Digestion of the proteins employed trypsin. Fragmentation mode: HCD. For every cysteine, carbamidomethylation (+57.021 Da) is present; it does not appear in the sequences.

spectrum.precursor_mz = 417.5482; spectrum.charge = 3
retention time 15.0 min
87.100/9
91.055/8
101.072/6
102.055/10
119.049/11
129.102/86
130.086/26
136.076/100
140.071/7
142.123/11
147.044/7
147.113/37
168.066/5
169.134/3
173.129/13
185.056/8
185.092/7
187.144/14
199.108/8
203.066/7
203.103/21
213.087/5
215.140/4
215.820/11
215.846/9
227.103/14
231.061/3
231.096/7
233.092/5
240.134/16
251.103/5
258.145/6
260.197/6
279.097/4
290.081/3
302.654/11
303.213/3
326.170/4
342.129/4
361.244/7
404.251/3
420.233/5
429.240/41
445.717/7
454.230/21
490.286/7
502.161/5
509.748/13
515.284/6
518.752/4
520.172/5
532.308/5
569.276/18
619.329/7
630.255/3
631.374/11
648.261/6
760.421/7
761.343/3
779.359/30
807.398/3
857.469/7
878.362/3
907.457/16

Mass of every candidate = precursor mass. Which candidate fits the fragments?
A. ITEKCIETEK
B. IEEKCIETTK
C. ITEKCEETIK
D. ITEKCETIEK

It's C: ITEKCEETIK. Matched b and y fragment ions: 8 for A, 2 for B, 12 for C and 10 for D.

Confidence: 99%
Fragment assignments:
129.102,y1-H2O
147.113,y1
779.359,y6
130.086,y1-NH3
454.230,y7^2+
569.276,y9^2+
907.457,y7
187.144,a2
509.748,y8-H2O^2+
102.055,Imm-E
619.329,y5
361.244,y3
445.717,y7-NH3^2+
490.286,y4
260.197,y2
520.172,CEET internal
518.752,y8^2+
215.140,b2
326.170,b3-H2O
761.343,b6
Another precursor seems to contribute: YDDPEVQKEK [z=3] - b2 279.097, y3 404.251, y4 532.308, y5 631.374, y6 760.421, y7 857.469